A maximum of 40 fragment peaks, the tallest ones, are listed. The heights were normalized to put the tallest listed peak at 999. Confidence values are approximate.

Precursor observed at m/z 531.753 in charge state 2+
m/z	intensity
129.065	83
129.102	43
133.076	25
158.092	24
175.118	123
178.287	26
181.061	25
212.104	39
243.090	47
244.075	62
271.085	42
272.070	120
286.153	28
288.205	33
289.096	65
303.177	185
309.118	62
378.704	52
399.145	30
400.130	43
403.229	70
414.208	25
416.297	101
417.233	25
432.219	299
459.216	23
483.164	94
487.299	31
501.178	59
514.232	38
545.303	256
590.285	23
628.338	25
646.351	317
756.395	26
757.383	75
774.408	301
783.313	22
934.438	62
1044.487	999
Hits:
1. QC(cam)QTIEGAR (prob. 99%)
Calculated monoisotopic mass: 1061.4924 Da
Bond coverage: 7 of 8
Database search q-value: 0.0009
From protein: Flotillin-2 (Flo2, O61492)
Position in protein: 318-326
Taxon: Drosophila melanogaster
Measured neutral mass: 1061.491 Da
Peak annotations: internal GA at 129.07; y1-NH3 at 158.09; y1 at 175.12; b2-H2O at 271.09; b2-NH3 at 272.07; y3-NH3 at 286.15; b2 at 289.10; y3 at 303.18; y7-H2O++ at 378.70; b3-H2O at 399.15; b3-NH3 at 400.13; y4-H2O at 414.21; y4 at 432.22; b4-NH3 at 501.18; y5 at 545.30; y6-H2O at 628.34; y6 at 646.35; y7-H2O at 756.40; y7-NH3 at 757.38; y7 at 774.41; y8 at 934.44

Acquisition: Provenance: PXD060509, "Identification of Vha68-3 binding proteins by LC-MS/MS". Origin (species): Drosophila melanogaster. The study identifies proteins that bind Vha68-3 in Drosophila S2 cells. HA-tagged Vha68-3 was expressed and immunoprecipitated with anti-HA beads, and bound proteins were identified by label-free LC-MS/MS and compared with a control immunoprecipitation. Conditions of this sample: strain: S2 cell line; material: cells; extract: anti-HA immunoprecipitate, in-gel digest. The digest was prepared with trypsin. The instrument was Orbitrap Fusion Lumos. Multiply charged fragments may be listed at their singly charged m/z, since the data were charge-deconvoluted.